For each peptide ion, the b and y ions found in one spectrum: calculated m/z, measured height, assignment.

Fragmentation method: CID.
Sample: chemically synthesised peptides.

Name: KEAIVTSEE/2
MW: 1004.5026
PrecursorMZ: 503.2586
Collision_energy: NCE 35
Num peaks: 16
148.060 6 y1+
258.145 4 b2+
277.103 8 y2+
329.182 4 b3+
364.135 23 y3+
365.211 3 b7++
429.732 7 b8++
442.266 57 b4+
465.183 83 y4+
541.334 100 b5+
564.251 52 y5+
642.382 36 b6+
677.335 5 y6+
729.414 16 b7+
748.372 2 y7+
858.457 42 b8+

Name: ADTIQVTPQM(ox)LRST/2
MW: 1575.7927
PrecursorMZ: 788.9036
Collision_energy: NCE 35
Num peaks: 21
288.119 3 b3+
363.199 5 y3+
401.203 4 b4+
424.718 3 y7++
476.283 6 y4+
529.262 6 b5+
588.806 4 y10++
623.318 5 y5+
628.330 25 b6+
645.348 4 y11++
685.858 14 b12++
695.872 3 y12++
729.378 38 b7+
751.377 1 y6+
848.429 100 y7+
949.477 95 y8+
954.489 2 b9+
1048.546 32 y9+
1101.525 4 b10+
1176.604 23 y10+
1214.609 6 b11+

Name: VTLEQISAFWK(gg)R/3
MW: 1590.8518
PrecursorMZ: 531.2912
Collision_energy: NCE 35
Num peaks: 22
175.119 2 y1+
201.123 14 b2+
302.172 7 y3++
375.706 20 y4++
411.224 7 y5++
417.257 17 y2+
443.250 2 b4+
454.741 11 y6++
511.283 6 y7++
571.309 5 b5+
575.312 5 y8++
603.336 28 y3+
639.833 14 y9++
696.375 100 y10++
746.899 27 y11++
750.405 13 y4+
771.425 1 b7+
821.442 6 y5+
842.462 8 b8+
908.474 5 y6+
989.530 2 b9+
1021.558 1 y7+

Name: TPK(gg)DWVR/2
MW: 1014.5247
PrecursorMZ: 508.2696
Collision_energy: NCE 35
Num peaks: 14
175.119 11 y1+
199.108 3 b2+
274.187 4 y2+
371.680 3 b5++
409.219 34 y5++
441.246 14 b3+
457.746 100 y6++
460.267 19 y3+
556.273 11 b4+
575.294 23 y4+
742.352 3 b5+
817.432 15 y5+
841.420 11 b6+
914.484 2 y6+

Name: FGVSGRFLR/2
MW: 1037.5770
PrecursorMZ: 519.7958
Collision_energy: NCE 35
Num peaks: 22
175.119 71 y1+
205.097 45 b2+
288.203 14 y2+
296.190 5 y4++
302.664 3 b6++
304.166 14 b3+
324.701 12 y5++
368.217 12 y6++
376.198 2 b7++
391.198 9 b4+
417.751 31 y7++
435.271 40 y3+
446.262 33 y8++
448.219 5 b5+
591.373 3 y4+
604.320 24 b6+
648.394 9 y5+
735.426 19 y6+
751.389 16 b7+
834.494 2 y7+
864.473 100 b8+
891.516 3 y8+

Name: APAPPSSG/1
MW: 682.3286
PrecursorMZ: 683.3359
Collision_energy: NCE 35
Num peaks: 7
337.187 2 b4+
347.156 6 y4+
444.209 100 y5+
515.246 14 y6+
521.272 4 b6+
608.304 9 b7+
612.299 3 y7+

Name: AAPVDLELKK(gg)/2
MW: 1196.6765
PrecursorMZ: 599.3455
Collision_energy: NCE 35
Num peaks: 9
389.251 2 y2+
502.335 2 y3+
528.308 100 y8++
563.827 1 y9++
567.314 2 b6+
631.377 3 y4+
744.461 3 y5+
859.488 5 y6+
1055.609 2 y8+